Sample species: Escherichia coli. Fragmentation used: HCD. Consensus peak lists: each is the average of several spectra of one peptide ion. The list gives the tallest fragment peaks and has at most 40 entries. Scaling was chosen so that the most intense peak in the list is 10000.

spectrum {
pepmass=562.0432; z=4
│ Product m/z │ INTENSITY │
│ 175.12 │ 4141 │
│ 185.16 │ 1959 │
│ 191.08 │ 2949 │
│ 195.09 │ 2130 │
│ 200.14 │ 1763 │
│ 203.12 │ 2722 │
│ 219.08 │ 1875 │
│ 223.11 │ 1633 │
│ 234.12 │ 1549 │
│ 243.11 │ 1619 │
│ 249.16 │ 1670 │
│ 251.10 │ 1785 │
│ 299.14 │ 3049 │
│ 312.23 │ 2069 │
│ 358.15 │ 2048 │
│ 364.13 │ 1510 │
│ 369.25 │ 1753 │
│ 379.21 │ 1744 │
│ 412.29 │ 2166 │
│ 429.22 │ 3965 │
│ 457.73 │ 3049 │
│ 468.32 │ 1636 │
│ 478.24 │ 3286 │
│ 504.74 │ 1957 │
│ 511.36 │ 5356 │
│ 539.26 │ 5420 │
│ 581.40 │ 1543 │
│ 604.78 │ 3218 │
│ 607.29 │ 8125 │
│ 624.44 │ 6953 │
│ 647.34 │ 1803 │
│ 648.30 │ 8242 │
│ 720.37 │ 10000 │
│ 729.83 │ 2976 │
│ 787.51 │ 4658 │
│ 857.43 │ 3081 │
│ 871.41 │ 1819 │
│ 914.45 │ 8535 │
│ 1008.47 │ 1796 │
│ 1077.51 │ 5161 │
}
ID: AKVLVLYYSMYGHIETMAR
Match confidence: 99%
Mods: none; Calculated monoisotopic mass: 2244.1435 Da; Matched intensity: 79%; Source protein: NAD(P)H dehydrogenase (quinone) (wrbA, P0A8G6); Location: 2-20
Labelled peaks: y6 (720.37), y8 (914.45), y11 2+ (648.30), y5 (607.29), b6 (624.44), y9 2+ (539.26), b5 (511.36), y9 (1077.51), b7 (787.51), y1 (175.12), y7 2+ (429.22), y4 (478.24), y10 2+ (604.78), y7 (857.43), y8 2+ (457.73), y12 2+ (729.83), internal SM-CO (191.08), b4 (412.29), internal GH (195.09), internal VLV (312.23), internal YGH (358.15), internal SM (219.08), internal YS (251.10), b2 (200.14), internal YS-CO (223.11)